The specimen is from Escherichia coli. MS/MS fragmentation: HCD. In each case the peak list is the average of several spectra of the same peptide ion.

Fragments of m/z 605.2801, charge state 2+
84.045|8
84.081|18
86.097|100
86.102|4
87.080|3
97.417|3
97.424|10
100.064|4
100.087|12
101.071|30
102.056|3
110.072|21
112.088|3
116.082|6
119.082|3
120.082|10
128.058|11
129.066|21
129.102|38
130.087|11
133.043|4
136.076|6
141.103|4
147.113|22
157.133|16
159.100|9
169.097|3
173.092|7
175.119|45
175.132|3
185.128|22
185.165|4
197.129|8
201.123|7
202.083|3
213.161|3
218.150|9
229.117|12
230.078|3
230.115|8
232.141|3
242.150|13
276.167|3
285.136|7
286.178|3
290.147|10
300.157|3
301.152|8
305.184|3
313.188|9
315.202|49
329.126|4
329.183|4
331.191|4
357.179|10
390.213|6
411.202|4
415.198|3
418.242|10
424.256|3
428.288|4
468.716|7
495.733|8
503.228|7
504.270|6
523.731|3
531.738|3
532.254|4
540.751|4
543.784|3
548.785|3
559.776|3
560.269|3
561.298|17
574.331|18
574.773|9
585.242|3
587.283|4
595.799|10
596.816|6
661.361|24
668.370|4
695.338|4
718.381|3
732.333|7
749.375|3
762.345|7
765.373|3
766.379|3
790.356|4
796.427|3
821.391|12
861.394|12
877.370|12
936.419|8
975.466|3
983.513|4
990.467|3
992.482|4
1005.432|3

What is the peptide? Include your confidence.
GAL(diox)DC(cam)SGVKDR (prob. 0.99)

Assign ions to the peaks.
imm. L/I at 86.097, y1 at 175.119, a2 at 101.071, y6 at 661.361, b2 at 129.066, y5 at 574.331, imm. K-NH3 at 84.081, y7 at 821.391, y3 at 418.242, y2 at 290.147, y8 at 936.419, y8++ at 468.716, y6++ at 331.191, imm. C(cam) at 133.043, y7++ at 411.202, y9-H2O++ at 532.254, imm. R-NH3 at 112.088

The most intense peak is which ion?
Identity of m/z 86.097: imm. L/I - the immonium ion of leucine or isoleucine.

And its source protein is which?
Small ribosomal subunit protein uS12 (rpsL, P0A7S3), residues 100 to 110.

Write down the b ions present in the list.
b2.

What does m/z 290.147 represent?
The identity of the m/z 290.147 peak is y2: the last 2 residues (DR), charge 1+.